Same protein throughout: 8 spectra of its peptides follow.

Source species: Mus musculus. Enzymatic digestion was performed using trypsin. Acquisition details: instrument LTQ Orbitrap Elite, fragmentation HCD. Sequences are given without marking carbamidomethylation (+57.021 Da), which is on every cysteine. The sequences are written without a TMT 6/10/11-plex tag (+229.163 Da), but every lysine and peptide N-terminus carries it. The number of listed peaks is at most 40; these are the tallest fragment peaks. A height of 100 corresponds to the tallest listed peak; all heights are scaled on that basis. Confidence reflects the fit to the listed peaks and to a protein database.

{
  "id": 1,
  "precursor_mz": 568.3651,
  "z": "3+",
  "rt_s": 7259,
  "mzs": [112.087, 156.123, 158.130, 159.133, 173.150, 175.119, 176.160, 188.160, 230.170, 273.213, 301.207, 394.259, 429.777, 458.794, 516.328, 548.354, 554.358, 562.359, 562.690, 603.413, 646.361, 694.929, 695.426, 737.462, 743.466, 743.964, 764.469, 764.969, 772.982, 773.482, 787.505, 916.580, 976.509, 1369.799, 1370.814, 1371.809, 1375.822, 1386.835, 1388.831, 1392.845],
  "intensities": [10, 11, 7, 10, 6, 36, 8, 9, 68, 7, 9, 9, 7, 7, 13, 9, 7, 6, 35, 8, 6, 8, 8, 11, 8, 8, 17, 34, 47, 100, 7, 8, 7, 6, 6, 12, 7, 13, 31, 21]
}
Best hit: AKEALEKAR (prob. 0.99)
Ions assigned:
230.17: intact tag
175.12: y1+
562.69: precursor-NH3+++
112.09: Imm-R-NH3
301.21: b1+
394.26: b3++
916.58: y6+
603.41: y3+
273.21: a1+
458.79: y6++
787.51: b3+
429.78: b4++
562.36: precursor-H2O+++

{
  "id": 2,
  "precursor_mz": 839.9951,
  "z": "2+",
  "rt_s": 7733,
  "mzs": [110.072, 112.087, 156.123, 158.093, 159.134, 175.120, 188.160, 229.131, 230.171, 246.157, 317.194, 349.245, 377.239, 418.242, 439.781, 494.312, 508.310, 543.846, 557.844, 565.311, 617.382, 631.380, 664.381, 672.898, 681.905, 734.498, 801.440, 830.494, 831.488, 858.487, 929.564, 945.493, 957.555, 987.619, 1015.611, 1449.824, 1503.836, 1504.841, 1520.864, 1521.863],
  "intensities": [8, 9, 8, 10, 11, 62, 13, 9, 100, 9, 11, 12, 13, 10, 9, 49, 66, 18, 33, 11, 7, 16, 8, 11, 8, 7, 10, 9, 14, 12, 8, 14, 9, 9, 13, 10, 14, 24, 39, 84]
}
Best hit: FKGSHVFTAAR (prob. 0.99)
Ions assigned:
230.17: intact tag
508.31: b5++
175.12: y1+
557.84: b6++
631.38: b7++
831.49: precursor-NH3++
945.49: y9+
1015.61: b5+
377.24: b1+
349.25: a1+
317.19: y3+
565.31: y5+
672.90: b8-H2O++
158.09: y1-NH3+
418.24: y4+
801.44: y7+
987.62: a5+
246.16: y2+
112.09: Imm-R-NH3
229.13: y2-NH3+
664.38: y6+
681.91: b8++
110.07: Imm-H
734.50: b2+

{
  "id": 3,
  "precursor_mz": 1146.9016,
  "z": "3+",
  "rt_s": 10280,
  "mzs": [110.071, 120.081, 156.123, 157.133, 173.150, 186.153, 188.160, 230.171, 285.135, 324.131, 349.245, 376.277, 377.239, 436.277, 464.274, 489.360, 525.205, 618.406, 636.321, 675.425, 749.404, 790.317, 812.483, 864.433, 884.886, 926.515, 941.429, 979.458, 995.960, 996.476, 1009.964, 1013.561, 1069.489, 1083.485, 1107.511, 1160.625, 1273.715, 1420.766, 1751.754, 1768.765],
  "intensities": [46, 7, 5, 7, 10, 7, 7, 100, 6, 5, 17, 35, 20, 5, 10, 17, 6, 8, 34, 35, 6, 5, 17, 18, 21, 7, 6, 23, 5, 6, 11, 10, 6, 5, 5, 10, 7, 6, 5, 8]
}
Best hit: FSGDLDDQTCREDLHFLFSNHGEIK (prob. 0.99)
Ions assigned:
230.17: intact tag
110.07: Imm-H
675.43: y4+
376.28: y1+
636.32: b4+
979.46: b7+
884.89: b13++
377.24: b1+
864.43: b6+
489.36: y2+
812.48: y5+
349.25: a1+
1009.96: b15++
1160.63: y8+
1013.56: y7+
464.27: b2+
618.41: y3+
1768.77: b13+
120.08: Imm-F
1273.72: y9+
749.40: b5+
285.14: internal-HF
941.43: b14++
1083.49: b16++
1107.51: b8+
324.13: internal-HGE
1751.75: b13-NH3+
436.28: a2+

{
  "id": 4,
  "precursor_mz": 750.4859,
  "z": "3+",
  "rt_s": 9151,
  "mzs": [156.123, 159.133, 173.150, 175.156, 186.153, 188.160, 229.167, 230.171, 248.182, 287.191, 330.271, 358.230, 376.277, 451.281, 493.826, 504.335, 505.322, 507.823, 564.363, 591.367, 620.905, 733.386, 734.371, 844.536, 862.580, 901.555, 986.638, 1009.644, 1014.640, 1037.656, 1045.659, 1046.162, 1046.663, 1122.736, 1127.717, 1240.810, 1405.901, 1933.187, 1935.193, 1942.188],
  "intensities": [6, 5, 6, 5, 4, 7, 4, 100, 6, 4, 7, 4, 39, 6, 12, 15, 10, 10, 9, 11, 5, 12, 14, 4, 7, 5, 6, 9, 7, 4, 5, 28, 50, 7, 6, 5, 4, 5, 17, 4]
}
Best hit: GAKEGIILFKEK (prob. 0.99)
Ions assigned:
230.17: intact tag
376.28: y1+
507.82: b6++
505.32: y2+
1009.64: y4+
564.36: b7++
1014.64: b6+
1122.74: y5+
862.58: y3+
1127.72: b7+
451.28: b5++
986.64: a6+
901.56: b5+
620.91: b8++
1240.81: b8+
844.54: b4+
358.23: b2+
287.19: b1+
1405.90: y8+

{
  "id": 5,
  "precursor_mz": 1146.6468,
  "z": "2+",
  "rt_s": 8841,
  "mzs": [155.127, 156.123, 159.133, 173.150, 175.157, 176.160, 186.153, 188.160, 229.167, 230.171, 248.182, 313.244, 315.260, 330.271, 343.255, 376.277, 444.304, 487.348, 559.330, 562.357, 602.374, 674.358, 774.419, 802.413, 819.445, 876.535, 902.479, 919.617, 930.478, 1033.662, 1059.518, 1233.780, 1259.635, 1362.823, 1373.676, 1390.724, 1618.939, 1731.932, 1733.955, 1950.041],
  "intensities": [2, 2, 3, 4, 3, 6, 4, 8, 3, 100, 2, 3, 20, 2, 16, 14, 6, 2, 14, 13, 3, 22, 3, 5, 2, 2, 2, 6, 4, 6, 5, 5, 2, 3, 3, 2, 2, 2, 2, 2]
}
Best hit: ITDDQQESLNKWK (prob. 0.99)
Ions assigned:
230.17: intact tag
674.36: b4+
315.26: a1+
343.26: b1+
559.33: b3+
376.28: y1+
562.36: y2+
1033.66: y4+
919.62: y3+
444.30: b2+
802.41: b5+
1059.52: b7+
1233.78: y6+
930.48: b6+
1373.68: b10+
774.42: a5+
1362.82: y7+
902.48: a6+
1259.64: b9+
1618.94: y9+
1950.04: y12+
1733.96: y10+

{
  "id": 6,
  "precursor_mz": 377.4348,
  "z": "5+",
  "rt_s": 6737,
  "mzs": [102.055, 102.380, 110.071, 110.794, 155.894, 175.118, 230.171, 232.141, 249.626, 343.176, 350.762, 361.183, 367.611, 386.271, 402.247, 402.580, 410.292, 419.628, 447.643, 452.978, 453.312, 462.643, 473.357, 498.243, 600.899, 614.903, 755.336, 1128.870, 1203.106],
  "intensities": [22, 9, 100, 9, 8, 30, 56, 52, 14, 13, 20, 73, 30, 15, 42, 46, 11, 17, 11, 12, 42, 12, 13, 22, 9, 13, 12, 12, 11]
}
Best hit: LKAKQEHEGR (prob. 0.99)
Ions assigned:
110.07: Imm-H
361.18: y3+
230.17: intact tag
232.14: y2+
175.12: y1+
498.24: y4+
102.06: Imm-E
350.76: b2++
419.63: b5+++
249.63: y4++
343.18: y3-H2O+
755.34: y6+
462.64: b6+++

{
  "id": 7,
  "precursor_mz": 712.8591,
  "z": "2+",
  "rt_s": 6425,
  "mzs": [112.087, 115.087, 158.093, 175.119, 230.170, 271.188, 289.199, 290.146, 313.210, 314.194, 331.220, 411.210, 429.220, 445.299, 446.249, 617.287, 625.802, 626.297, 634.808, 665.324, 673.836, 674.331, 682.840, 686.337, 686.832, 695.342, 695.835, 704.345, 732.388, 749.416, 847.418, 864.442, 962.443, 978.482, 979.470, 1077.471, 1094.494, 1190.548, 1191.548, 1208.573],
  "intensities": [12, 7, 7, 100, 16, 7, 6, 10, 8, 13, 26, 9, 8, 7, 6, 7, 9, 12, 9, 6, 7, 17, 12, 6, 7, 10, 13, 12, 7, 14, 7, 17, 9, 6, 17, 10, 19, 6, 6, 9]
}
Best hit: TRFDDDDRR (prob. 0.99)
Ions assigned:
175.12: y1+
331.22: b1+
1094.49: b7+
979.47: b6+
864.44: b5+
230.17: intact tag
749.42: b4+
314.19: y2-NH3+
112.09: Imm-R-NH3
704.35: precursor-NH3++
1077.47: b7-NH3+
625.80: b8++
962.44: b6-NH3+
313.21: y2-H2O+
429.22: y3-NH3+
732.39: b4-NH3+
847.42: b5-NH3+
617.29: b8-NH3++
158.09: y1-NH3+
446.25: y3+

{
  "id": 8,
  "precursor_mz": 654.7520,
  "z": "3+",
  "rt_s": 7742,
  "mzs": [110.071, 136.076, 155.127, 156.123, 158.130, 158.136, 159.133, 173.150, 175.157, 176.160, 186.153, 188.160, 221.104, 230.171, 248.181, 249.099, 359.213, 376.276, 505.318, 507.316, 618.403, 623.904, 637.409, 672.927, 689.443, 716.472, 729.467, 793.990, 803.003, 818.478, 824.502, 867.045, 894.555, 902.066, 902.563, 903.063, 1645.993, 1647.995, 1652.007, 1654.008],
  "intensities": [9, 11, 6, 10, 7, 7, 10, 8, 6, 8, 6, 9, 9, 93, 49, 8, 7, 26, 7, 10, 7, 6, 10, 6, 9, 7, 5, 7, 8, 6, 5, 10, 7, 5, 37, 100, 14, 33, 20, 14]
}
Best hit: EKAKEALEK (prob. 0.99)
Ions assigned:
230.17: intact tag
376.28: y1+
637.41: b5++
689.44: y4+
716.47: b2+
505.32: y2+
618.40: y3+
793.99: b8++
359.21: b1+
818.48: y5+
672.93: b6++
729.47: b7++

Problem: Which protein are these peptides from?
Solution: Lupus La protein homolog (Ssb, P32067).

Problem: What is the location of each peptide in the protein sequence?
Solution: LKAKQEHEGR (205-214), FSGDLDDQTCREDLHFLFSNHGEIK (235-259), GAKEGIILFKEK (266-277), EKAKEALEK (276-284), AKEALEKAR (278-286), ITDDQQESLNKWK (317-329), FKGSHVFTAAR (339-349), TRFDDDDRR (377-385).

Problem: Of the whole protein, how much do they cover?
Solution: They account for 89 of the protein's 415 residues (21%).